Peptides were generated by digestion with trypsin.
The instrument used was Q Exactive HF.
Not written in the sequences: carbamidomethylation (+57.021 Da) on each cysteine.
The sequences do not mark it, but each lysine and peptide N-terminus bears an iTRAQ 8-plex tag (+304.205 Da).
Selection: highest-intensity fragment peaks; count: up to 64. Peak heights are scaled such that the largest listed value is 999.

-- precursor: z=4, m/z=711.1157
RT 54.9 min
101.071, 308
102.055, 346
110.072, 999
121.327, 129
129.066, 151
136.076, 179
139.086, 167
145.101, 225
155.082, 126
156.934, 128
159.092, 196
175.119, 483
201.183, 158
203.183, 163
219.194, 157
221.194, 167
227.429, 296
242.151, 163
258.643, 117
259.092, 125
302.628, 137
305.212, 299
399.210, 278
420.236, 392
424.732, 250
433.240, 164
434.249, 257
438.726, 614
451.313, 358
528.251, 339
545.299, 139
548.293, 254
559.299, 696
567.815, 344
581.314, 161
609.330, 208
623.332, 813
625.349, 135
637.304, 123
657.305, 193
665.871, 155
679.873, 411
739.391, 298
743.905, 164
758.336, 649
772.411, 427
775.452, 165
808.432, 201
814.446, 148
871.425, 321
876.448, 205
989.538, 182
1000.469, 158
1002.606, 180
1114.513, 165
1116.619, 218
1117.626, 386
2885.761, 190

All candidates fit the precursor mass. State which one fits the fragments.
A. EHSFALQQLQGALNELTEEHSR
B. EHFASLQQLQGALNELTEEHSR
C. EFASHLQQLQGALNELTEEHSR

Final answer: C, EFASHLQQLQGALNELTEEHSR. Matches among the b and y ions: 17 for A, 17 for B and 19 for C.

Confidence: near certain, 99%
Peak assignments: Q immonium at 101.071, E immonium at 102.055, H immonium at 110.072, internal-GA at 129.066, y(1)+ at 175.119, internal-LQ at 242.151, internal-EE at 259.092, intact tag at 305.212, y(3)+ at 399.210, b(1)+ at 434.249, b(5)++ at 438.726, y(4)+ at 528.251, b(7)++ at 559.299, b(2)+ at 581.314, b(8)++ at 623.332, y(5)+ at 657.305, b(9)++ at 679.873, b(4)+ at 739.391, b(10)++ at 743.905, y(6)+ at 758.336, b(11)++ at 772.411, y(7)+ at 871.425, b(5)+ at 876.448, b(6)+ at 989.538, y(8)+ at 1000.469, y(9)+ at 1114.513